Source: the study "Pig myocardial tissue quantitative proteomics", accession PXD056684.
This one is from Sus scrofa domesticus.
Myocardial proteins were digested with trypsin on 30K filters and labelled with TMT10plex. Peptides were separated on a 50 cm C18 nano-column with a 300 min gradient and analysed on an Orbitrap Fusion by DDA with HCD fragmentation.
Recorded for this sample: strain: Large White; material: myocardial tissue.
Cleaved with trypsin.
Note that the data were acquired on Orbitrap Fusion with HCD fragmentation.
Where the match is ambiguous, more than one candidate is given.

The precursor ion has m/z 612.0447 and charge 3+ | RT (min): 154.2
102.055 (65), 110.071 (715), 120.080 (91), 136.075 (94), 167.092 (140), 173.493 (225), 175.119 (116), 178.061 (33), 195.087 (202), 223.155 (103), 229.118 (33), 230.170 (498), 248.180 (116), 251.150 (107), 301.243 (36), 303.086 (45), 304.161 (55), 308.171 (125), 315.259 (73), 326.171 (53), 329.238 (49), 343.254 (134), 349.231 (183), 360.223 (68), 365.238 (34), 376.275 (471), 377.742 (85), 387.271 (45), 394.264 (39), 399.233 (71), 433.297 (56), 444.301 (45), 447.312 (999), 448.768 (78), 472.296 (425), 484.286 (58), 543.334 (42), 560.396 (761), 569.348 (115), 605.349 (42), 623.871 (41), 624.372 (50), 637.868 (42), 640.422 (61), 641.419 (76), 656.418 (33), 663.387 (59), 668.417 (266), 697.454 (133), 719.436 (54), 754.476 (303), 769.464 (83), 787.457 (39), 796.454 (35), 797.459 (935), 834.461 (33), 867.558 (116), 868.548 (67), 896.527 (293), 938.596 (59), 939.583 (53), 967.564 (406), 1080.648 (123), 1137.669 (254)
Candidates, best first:
- (tmt)-IEPVEVALGHLAK(tmt) (99%)
Modified residues: a TMT 6/10/11-plex tag on the N-terminus and a TMT 6/10/11-plex tag on K13
Formula: C79[13C]8H146N18[15N]2O22
Calculated mass: 1833.1130 Da
Mass error: -0.4 ppm
Bonds covered: 12 of 12
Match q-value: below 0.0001
Precursor neutral mass: 1833.112 Da
Stretches of unproven order: none
Fragment matches:
ion	m/z
E immonium	102.055
H immonium	110.071
internal GH-CO	167.092
internal GH	195.087
internal HL-CO	223.155
internal VE	229.118
intact tag	230.170
internal HL	251.150
internal LGH	308.171
a1	315.259
internal EPV	326.171
b1	343.254
y4(2+)	349.231
y1	376.275
y5(2+)	377.742
a2	444.301
y2	447.312
b2	472.296
y3	560.396
b3	569.348
b10(2+)	637.868
a4	640.422
b4	668.417
y4	697.454
y5	754.476
a5	769.464
b5	797.459
y6	867.558
b6	896.527
y7	938.596
b7	967.564
b8	1080.648
b9	1137.669